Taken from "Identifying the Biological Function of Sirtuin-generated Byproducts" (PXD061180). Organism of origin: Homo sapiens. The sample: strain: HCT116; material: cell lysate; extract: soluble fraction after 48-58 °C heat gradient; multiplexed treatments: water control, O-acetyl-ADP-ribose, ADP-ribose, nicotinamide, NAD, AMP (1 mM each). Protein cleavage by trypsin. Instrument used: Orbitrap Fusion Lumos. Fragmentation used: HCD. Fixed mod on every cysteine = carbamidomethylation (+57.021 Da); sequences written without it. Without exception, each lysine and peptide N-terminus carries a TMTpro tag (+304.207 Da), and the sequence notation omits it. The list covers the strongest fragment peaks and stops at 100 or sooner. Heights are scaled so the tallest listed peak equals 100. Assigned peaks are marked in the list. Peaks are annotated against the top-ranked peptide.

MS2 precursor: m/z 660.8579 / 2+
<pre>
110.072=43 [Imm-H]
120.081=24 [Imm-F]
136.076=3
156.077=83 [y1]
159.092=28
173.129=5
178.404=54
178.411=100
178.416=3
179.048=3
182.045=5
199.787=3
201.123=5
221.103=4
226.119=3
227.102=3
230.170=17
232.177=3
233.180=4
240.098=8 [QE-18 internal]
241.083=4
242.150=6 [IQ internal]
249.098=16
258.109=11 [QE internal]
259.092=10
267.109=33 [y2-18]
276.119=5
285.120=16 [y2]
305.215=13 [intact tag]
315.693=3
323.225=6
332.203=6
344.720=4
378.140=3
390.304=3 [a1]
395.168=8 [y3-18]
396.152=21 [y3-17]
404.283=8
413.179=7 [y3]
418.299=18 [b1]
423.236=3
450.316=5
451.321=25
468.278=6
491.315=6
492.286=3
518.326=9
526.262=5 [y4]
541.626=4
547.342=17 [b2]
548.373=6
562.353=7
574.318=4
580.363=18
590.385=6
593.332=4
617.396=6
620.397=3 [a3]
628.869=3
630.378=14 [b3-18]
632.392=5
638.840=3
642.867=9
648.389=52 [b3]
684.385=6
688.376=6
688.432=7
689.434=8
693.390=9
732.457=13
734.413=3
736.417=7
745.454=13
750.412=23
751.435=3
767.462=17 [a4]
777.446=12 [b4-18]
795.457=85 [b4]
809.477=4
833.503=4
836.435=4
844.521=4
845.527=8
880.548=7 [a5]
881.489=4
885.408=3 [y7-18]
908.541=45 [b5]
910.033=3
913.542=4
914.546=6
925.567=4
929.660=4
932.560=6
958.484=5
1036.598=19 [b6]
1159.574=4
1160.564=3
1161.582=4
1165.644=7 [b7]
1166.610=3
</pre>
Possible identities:
1. LETFIQEH, 99%
Modifications: only the fixed ones
Elemental formula: C54[13C]7H94N12[15N]2O18
Calculated monoisotopic mass: 1319.7046 Da
Intensity explained: 48%
Bond coverage: 7 of 7
Neutral mass: 1319.701 Da
Termini: one end was not made by the enzyme
Order not fixed by the main ion series: none